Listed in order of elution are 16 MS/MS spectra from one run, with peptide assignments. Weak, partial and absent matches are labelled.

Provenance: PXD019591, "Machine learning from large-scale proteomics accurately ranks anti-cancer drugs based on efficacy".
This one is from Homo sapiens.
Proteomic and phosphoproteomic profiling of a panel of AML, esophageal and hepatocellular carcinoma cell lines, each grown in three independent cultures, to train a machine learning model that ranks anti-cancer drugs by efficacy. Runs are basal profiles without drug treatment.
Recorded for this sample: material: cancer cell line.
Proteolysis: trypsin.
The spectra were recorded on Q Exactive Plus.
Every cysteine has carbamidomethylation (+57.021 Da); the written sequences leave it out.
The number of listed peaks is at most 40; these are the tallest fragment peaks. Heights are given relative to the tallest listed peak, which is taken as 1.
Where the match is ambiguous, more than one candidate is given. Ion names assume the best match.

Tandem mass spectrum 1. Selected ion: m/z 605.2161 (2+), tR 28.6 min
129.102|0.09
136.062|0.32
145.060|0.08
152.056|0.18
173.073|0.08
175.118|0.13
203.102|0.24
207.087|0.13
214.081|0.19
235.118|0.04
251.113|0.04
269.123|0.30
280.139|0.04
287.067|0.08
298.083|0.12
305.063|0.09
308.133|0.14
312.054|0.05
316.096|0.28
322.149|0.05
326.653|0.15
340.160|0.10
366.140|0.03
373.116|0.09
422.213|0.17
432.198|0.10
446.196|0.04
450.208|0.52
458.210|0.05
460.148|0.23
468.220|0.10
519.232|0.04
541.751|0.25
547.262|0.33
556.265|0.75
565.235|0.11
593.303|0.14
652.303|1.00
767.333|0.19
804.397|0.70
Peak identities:
- y2 +PS, 203.10
- y3 +H, 340.16
- y5 +GA, 468.22
- y7 +PS, 652.30
- y7^2, 326.65
- y8 +D, 767.33
- b2 +SG, 145.06
- b3 +S(+79.97), 312.05
- y3-H2O, 322.15
- y5-H2O, 450.21
- y6-H2O^2, 269.12
- b3-H3PO4, 214.08
- b5-H3PO4, 460.15
- int HP, 235.12
- int PSGAHP, 547.26
Peptide: SGS(+79.97)MDPSGAHPS 0.90; or S(+79.97)GSMDPSGAHPS 0.10
Cleavages seen: 7 of 11
Protein's organism: Homo sapiens
Peptide ends: one end was not made by the enzyme

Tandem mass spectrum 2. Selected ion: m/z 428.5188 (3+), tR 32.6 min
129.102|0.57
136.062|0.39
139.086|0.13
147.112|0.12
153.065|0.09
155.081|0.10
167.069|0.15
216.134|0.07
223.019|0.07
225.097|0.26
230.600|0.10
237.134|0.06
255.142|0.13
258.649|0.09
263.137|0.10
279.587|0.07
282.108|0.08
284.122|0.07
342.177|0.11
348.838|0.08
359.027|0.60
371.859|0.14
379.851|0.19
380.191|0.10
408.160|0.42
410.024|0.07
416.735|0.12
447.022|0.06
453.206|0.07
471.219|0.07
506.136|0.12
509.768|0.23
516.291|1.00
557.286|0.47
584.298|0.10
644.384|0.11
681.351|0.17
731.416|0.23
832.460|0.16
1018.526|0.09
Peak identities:
- y2 +HV, 255.14
- y3 +S, 342.18
- y4 +E, 471.22
- y5 +L, 584.30
- y6 +P, 681.35
- b2 +HS, 225.10
- b4 +S(+79.97)N, 506.14
- y2-H2O, 237.13
- y4-H2O, 453.21
- b4-H3PO4, 408.16
Peptide: HSS(+79.97)NPPLESHV 0.95
Cleavages seen: 7 of 10
Protein's organism: Homo sapiens
Peptide ends: one end was not made by the enzyme

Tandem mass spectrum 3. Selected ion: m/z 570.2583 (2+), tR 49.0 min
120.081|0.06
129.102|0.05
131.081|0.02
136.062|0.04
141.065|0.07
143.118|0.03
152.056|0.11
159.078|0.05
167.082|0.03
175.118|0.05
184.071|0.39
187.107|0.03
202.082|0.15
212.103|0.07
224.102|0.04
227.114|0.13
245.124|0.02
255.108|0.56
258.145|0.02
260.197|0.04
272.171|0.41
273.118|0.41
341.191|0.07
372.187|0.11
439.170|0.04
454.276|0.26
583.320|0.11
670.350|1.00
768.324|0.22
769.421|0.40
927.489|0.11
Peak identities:
- y1 +R, 175.12
- y2 +P, 272.17
- y6, 768.32
- b2 +NS, 202.08
- b4 +GL, 372.19
- y4-H3PO4, 454.28
- y6-H3PO4, 670.35
- y9-H3PO4, 927.49
- b2-H2O, 184.07
- int SGL, 258.15
Peptide: NSGLDTS(+79.97)LPR 0.95
Cleavages seen: 4 of 9
Protein's organism: Homo sapiens
Peptide ends: one end was not made by the enzyme

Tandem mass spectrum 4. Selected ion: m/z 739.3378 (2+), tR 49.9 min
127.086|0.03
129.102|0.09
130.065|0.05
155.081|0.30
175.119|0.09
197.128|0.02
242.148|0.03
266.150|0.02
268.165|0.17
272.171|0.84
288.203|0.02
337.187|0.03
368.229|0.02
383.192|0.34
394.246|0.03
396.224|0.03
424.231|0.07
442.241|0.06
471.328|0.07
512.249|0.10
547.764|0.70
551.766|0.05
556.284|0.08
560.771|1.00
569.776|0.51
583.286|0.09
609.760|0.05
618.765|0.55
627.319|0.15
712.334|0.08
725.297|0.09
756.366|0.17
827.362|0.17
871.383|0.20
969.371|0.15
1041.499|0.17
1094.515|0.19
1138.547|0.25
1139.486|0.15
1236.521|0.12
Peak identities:
- y1 +R, 175.12
- y2 +P, 272.17
- y6, 725.30
- y8 +DE, 969.37
- y11 +PGL, 1236.52
- y11^2, 618.77
- b3 +AGI, 242.15
- b5 +PG, 396.22
- y4-H3PO4, 442.24
- y5-H3PO4, 556.28
- y6-H3PO4, 627.32
- y7-H3PO4, 756.37
- y8-H3PO4, 871.38
- y10-H3PO4, 1041.50
- y11-H3PO4, 1138.55
- y11-H3PO4^2, 569.78
- y11-H2O^2, 609.76
- a5, 368.23
- int PG-CO, 127.09
- int PG, 155.08
- int GIP, 268.17
- int PGLD, 383.19
Peptide: AGIPGLDEANTS(+79.97)PR 0.95
Cleavages seen: 6 of 13
Protein's organism: Homo sapiens
Peptide ends: one end was not made by the enzyme

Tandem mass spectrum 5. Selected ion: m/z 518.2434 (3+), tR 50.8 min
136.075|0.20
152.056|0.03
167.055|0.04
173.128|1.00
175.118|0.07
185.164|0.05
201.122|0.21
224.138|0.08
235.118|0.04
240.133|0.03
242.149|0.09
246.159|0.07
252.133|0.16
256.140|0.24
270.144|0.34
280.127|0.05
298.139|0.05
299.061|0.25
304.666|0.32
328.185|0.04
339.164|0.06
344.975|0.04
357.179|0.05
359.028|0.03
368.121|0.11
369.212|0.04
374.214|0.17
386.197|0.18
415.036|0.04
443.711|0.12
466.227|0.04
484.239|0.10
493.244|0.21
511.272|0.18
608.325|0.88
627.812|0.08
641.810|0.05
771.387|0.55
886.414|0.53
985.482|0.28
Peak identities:
- y1 +R, 175.12
- y2 +A, 246.16
- y3 +Q, 374.21
- y4 +H, 511.27
- y4^2, 256.14
- y5 +P, 608.33
- y5^2, 304.67
- y6 +Y, 771.39
- y6^2, 386.20
- y7 +D, 886.41
- y7^2, 443.71
- y8 +V, 985.48
- y8^2, 493.24
- b2 +SL, 201.12
- b3 +S(+79.97), 368.12
- y8-H2O^2, 484.24
- y11-H3PO4^2, 627.81
- b3-H3PO4, 270.14
- b4-H3PO4, 357.18
- a2, 173.13
- int PH, 235.12
- int LVD, 328.19
- imm. Y, 136.08
Peptide: SLS(+79.97)SLVDYPHQAR 0.95
Cleavages seen: 10 of 12
Protein's organism: Homo sapiens
Peptide ends: one end was not made by the enzyme

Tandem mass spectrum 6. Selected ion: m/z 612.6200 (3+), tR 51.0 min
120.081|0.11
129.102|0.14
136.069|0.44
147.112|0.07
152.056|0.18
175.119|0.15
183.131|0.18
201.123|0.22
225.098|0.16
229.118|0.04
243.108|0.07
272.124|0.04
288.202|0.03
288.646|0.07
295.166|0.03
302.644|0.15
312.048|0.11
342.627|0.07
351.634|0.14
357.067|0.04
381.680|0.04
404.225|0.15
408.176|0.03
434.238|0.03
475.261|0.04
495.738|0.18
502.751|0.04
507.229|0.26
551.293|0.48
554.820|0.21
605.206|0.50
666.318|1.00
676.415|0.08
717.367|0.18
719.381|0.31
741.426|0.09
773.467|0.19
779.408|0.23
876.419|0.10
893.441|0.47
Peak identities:
- y1 +R, 175.12
- y3 +TQ, 404.23
- y4 +F, 551.29
- y5 +D, 666.32
- y6 +I, 779.41
- y7 +N, 893.44
- b2 +SH, 225.10
- b6, 605.21
- b7^2 +P, 351.63
- b8^2 +L, 408.18
- y7-NH3, 876.42
- b6-H3PO4, 507.23
- b7-H3PO4^2, 302.64
- b7-H2O^2, 342.63
- b8-H3PO4, 717.37
- int ID-CO, 201.12
- int ID, 229.12
- int QN, 243.11
- imm. F, 120.08
Peptide: SHS(+79.97)VGGPLQNIDFTQR 0.95
Cleavages seen: 10 of 15
Protein's organism: Homo sapiens

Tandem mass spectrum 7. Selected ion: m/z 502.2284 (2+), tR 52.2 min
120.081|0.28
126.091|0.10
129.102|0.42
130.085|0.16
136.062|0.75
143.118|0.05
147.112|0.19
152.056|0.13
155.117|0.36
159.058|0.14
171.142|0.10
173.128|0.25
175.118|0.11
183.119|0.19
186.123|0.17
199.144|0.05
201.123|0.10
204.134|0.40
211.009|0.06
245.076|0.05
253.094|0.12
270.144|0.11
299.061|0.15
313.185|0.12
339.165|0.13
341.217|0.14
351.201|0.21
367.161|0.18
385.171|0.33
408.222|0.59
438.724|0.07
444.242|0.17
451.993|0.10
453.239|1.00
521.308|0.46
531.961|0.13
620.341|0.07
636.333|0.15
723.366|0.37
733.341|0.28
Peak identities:
- y1 +K, 147.11
- y2 +G, 204.13
- y3 +F, 351.20
- y4 +G, 408.22
- y5 +I, 521.31
- y6 +D, 636.33
- y7 +S, 723.37
- y1-H2O, 129.10
- y1-NH3, 130.09
- y2-H2O, 186.12
- b3-H3PO4, 270.14
- b4-H3PO4, 385.17
- a2, 253.09
- precursor-H3PO4^2, 453.24
- int LS-CO, 173.13
- int LS, 201.12
- imm. F, 120.08
Peptide: S(+79.97)LSDIGFGK 0.98
Cleavages seen: 7 of 8
Protein's organism: Homo sapiens
Peptide ends: one end was not made by the enzyme

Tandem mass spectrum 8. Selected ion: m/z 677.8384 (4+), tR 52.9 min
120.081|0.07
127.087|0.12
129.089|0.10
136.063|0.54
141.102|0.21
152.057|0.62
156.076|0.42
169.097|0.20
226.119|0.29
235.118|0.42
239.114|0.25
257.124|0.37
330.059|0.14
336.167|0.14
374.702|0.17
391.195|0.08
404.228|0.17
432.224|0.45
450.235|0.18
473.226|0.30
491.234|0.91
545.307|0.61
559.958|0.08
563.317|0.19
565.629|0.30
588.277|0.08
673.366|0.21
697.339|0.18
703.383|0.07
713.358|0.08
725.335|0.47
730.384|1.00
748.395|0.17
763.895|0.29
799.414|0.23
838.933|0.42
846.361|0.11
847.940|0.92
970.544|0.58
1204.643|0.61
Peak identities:
- y1 +H, 156.08
- y2 +T, 257.12
- y4 +PH, 491.23
- y6 +LV, 703.38
- y9 +PGL, 970.54
- y14^2, 763.90
- y15^2 +A, 799.41
- y16^2 +P, 847.94
- y16^3, 565.63
- y2-H2O, 239.11
- y4-H2O, 473.23
- y16-H2O^2, 838.93
- b5-H3PO4, 450.24
- b6-H3PO4, 563.32
- b8-H3PO4, 748.40
- int PA-CO, 141.10
- int PA, 169.10
- int GPA, 226.12
- int HP, 235.12
- int PHT, 336.17
- int PAGFSQ, 588.28
- imm. F, 120.08
Peptide: SS(+79.97)PPVLQGPAPAGFSQHPGLLVPHTH 0.70; or S(+79.97)SPPVLQGPAPAGFSQHPGLLVPHTH 0.20
Protein's organism: Homo sapiens

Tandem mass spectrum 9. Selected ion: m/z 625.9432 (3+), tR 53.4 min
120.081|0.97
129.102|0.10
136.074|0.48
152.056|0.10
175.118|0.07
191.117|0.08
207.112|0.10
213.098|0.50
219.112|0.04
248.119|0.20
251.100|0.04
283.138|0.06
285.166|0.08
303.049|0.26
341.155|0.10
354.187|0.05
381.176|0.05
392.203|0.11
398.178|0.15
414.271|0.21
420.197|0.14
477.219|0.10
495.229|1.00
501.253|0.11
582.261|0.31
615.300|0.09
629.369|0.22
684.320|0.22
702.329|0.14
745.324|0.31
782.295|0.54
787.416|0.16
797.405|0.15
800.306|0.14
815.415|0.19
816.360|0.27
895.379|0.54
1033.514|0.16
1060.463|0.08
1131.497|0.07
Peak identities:
- y2 +HG, 213.10
- y4 +GA, 341.16
- y5 +G, 398.18
- y6 +P, 495.23
- y6^2, 248.12
- y7 +S, 582.26
- y8 +Y, 745.32
- y9 +A, 816.36
- b2 +RQ, 285.17
- b7, 800.31
- b9 +LF, 1060.46
- b10 +A, 1131.50
- b3-H3PO4, 354.19
- b4-H3PO4, 501.25
- b6-H3PO4, 615.30
- b7-H3PO4, 702.33
- b7-H2O, 782.30
- b8-H3PO4, 815.42
- b8-H2O, 895.38
- b10-H3PO4, 1033.51
- int FA-CO, 191.12
- int FA, 219.11
- int YS, 251.10
- int PGGA, 283.14
- int PGGAH, 420.20
- imm. F, 120.08
- imm. Y, 136.07
Peptide: RQS(+79.97)FGGSLFAYSPGGAHG 0.99
Cleavages seen: 9 of 17
Protein's organism: Homo sapiens
Peptide ends: one end was not made by the enzyme

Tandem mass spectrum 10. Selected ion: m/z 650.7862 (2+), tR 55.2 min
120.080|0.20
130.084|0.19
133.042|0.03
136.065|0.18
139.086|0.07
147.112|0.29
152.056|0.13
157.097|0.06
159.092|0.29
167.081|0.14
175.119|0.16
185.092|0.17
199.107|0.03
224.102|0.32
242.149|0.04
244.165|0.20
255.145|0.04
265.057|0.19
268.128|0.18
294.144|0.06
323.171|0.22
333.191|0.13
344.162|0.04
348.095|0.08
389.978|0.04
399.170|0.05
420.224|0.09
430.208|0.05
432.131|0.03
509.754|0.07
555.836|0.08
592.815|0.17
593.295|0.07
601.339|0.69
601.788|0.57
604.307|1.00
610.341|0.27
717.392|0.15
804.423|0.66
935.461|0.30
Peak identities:
- y1 +K, 147.11
- y2 +W, 333.19
- y3 +S, 420.22
- y5 +PS, 604.31
- y6 +L, 717.39
- y7 +S, 804.42
- y8 +M, 935.46
- b2 +S(+79.97)P, 265.06
- y5-NH3^2, 294.14
- y9-H2O^2, 509.75
- b2-H3PO4, 167.08
- b3-H3PO4, 268.13
- b3-H2O, 348.10
- b4-H3PO4, 399.17
- int PS-CO, 157.10
- int PS, 185.09
- int PT, 199.11
- imm. W, 159.09
Peptide: S(+79.97)PTMSLPSSWK 0.90; or SPT(+79.97)MSLPSSWK 0.10
Cleavages seen: 8 of 10
Protein's organism: Homo sapiens
Peptide ends: one end was not made by the enzyme

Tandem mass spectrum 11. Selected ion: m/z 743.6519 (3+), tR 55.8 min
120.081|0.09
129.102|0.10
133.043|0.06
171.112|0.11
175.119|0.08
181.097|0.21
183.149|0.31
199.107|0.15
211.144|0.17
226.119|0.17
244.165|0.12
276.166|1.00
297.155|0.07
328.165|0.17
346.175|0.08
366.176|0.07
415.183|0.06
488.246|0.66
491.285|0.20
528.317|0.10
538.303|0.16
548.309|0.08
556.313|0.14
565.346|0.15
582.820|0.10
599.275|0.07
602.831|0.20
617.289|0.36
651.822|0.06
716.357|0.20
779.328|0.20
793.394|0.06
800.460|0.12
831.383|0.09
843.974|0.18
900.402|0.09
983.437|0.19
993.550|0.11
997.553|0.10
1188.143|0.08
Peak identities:
- y1 +R, 175.12
- y2 +T, 276.17
- y4 +PD, 488.25
- y5 +E, 617.29
- y6 +V, 716.36
- y7 +D, 831.38
- b2 +PL, 211.14
- b5 +PTF, 556.31
- y5-H2O, 599.28
- y8-H3PO4, 900.40
- b5-H2O, 538.30
- a2, 183.15
- a5, 528.32
- int PT-CO, 171.11
- int PT-H2O, 181.10
- int PT, 199.11
- int PTF-H2O, 328.17
- int PTF, 346.18
- int PTSE, 415.18
- imm. F, 120.08
- imm. C(cam), 133.04
Peptide: PLPTFPTSECTS(+79.97)DVEPDTR 0.75; or PLPTFPTS(+79.97)ECTSDVEPDTR 0.10; or PLPTFPTSECT(+79.97)SDVEPDTR 0.05
Protein's organism: Homo sapiens

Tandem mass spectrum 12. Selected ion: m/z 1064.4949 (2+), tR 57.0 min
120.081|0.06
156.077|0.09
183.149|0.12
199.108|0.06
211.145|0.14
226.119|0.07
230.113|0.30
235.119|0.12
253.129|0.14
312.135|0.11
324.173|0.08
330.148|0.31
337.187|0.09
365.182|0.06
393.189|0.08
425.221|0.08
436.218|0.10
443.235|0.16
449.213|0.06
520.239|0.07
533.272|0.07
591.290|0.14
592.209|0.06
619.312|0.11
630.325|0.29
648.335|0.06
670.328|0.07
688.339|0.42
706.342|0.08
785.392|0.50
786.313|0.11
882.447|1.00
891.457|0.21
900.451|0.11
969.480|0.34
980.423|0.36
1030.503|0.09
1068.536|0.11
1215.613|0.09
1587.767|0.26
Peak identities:
- y1 +H, 156.08
- y2 +P, 253.13
- y5 +TAS(+79.97), 592.21
- y7 +PP, 786.31
- y9 +PP, 980.42
- b2 +IP, 211.15
- b4 +MT, 443.24
- y2-H2O, 235.12
- y4-H3PO4, 393.19
- y6-H3PO4, 591.29
- y7-H3PO4, 688.34
- y8-H3PO4, 785.39
- y9-H3PO4, 882.45
- y10-H3PO4, 969.48
- y11-H3PO4, 1068.54
- y12-H3PO4, 1215.61
- y16-H3PO4, 1587.77
- b3-H2O, 324.17
- b4-H2O, 425.22
- a2, 183.15
- int TP, 199.11
- int PMT-H2O, 312.14
- int PMT, 330.15
- int PTSSF, 520.24
- int PTSSFV, 619.31
- imm. F, 120.08
Peptide: IPMTPTSSFVSPPPPTAS(+79.97)PH 0.95
Cleavages seen: 7 of 19
Protein's organism: Homo sapiens
Peptide ends: one end was not made by the enzyme

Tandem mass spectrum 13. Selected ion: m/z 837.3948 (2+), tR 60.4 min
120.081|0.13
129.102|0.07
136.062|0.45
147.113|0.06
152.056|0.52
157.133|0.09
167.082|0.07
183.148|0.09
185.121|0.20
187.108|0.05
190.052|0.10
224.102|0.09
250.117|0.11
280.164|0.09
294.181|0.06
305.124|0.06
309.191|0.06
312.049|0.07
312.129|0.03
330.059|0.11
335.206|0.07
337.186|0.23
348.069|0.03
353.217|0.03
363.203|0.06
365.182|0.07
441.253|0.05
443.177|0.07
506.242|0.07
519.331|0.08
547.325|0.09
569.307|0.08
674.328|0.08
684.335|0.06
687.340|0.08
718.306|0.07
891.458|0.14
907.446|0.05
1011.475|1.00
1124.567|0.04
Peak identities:
- y1 +K, 147.11
- y2 +F, 294.18
- y3 +F, 441.25
- y4 +Q, 569.31
- y5 +D, 684.34
- y8 +PTE, 1011.48
- y8^2, 506.24
- y9 +I, 1124.57
- y1-H2O, 129.10
- a2, 157.13
- int PTED, 443.18
- int PTEDQF, 718.31
- imm. F, 120.08
Peptide: LATS(+79.97)PIPTEDQFFK 0.90; or LAT(+79.97)SPIPTEDQFFK 0.05
Cleavages seen: 7 of 13
Protein's organism: Homo sapiens
Peptide ends: one end was not made by the enzyme

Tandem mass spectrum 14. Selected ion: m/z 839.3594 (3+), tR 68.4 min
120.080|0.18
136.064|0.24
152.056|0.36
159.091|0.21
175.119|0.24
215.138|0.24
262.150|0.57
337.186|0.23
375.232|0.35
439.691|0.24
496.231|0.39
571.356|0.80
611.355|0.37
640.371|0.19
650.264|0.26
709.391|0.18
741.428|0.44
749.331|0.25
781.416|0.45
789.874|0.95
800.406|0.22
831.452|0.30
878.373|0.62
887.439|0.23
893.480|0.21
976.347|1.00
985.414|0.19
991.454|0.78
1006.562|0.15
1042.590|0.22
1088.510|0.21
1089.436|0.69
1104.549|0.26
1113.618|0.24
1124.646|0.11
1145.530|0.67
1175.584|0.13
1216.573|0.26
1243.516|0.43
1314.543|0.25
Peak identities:
- y1 +R, 175.12
- y2 +S, 262.15
- y3 +L, 375.23
- y5 +PV, 571.36
- y8 +SCS(+79.97), 985.41
- y12, 1243.52
- y13 +A, 1314.54
- b8, 976.35
- b9 +L, 1089.44
- y6-H3PO4, 640.37
- y7-H3PO4, 800.41
- y8-H3PO4, 887.44
- y11-H3PO4, 1088.51
- y12-H3PO4, 1145.53
- y13-H3PO4, 1216.57
- b6-H3PO4, 650.26
- b7-H3PO4, 749.33
- b8-H3PO4, 878.37
- b8-H3PO4^2, 439.69
- b9-H3PO4, 991.45
- b9-H3PO4^2, 496.23
- b10-H3PO4, 1104.55
- b11-H3PO4, 1175.58
Peptide: SRS(+79.97)GS(+79.97)IVELIAGGGSSCS(+79.97)PVLSR 0.45; or S(+79.97)RSGS(+79.97)IVELIAGGGSSCS(+79.97)PVLSR 0.30; or S(+79.97)RS(+79.97)GSIVELIAGGGSSCS(+79.97)PVLSR 0.20
Protein's organism: Homo sapiens

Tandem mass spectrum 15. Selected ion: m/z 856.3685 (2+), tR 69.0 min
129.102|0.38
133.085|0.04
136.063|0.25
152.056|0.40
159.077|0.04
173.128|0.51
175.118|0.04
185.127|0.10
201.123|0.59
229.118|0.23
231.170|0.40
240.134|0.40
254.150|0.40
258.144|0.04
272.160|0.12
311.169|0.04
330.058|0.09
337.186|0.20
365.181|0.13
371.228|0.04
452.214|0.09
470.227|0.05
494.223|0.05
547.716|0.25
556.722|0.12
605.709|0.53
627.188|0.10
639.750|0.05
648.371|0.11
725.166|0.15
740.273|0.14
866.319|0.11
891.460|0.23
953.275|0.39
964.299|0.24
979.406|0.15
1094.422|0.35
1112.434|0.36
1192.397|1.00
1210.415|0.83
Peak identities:
- y2 +LV, 231.17
- b2 +EK, 258.14
- b4 +PD, 470.23
- b10, 1210.42
- b10^2, 605.71
- y4-H2O, 371.23
- b2-H2O, 240.13
- b3-H2O, 337.19
- b4-H2O, 452.21
- b8-H2O, 964.30
- b10-H3PO4, 1112.43
- b10-H2O, 1192.40
- b10-H3PO4^2, 556.72
- int AS, 159.08
- int SL-CO, 173.13
- int IA, 185.13
- int SL, 201.12
- int DL, 229.12
- int IAS-H2O, 254.15
- int IAS, 272.16
- int PDS(+79.97)DDD, 725.17
Peptide: EKPDS(+79.97)DDDLDIASLV 0.90
Cleavages seen: 4 of 14
Protein's organism: Homo sapiens
Peptide ends: one end was not made by the enzyme

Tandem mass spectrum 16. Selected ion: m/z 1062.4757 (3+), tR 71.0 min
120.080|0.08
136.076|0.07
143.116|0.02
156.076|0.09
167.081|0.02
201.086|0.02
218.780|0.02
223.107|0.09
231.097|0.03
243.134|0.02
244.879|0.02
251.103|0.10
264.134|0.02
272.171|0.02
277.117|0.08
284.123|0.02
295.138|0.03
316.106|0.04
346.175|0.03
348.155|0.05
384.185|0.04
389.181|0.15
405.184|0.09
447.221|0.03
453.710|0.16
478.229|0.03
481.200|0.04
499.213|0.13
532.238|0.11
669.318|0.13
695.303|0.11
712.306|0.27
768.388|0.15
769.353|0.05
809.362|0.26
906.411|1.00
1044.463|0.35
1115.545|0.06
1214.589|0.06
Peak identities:
- y1 +H, 156.08
- y2 +C, 316.11
- y6, 712.31
- y7 +P, 809.36
- y7^2, 405.18
- y8 +P, 906.41
- y8^2, 453.71
- b2 +SY, 251.10
- b3-H2O, 346.18
- b5-H2O, 532.24
- b6-H2O, 695.30
- a2, 223.11
- int EA, 201.09
- int IE, 243.13
- int FE, 277.12
- int PAD, 284.12
- int FEA, 348.16
- int PSQA, 384.19
- int YVPS, 447.22
- int PPPAD, 478.23
- int PSQAD, 499.21
- imm. F, 120.08
- imm. Y, 136.08
Peptide: SYIEGYVPSQADVAVFEAVSS(+79.97)PPPADLCH 0.30; or SYIEGYVPSQADVAVFEAVS(+79.97)SPPPADLCH 0.15; or S(+79.97)YIEGYVPSQADVAVFEAVSSPPPADLCH 0.05; or another sequence or form 0.50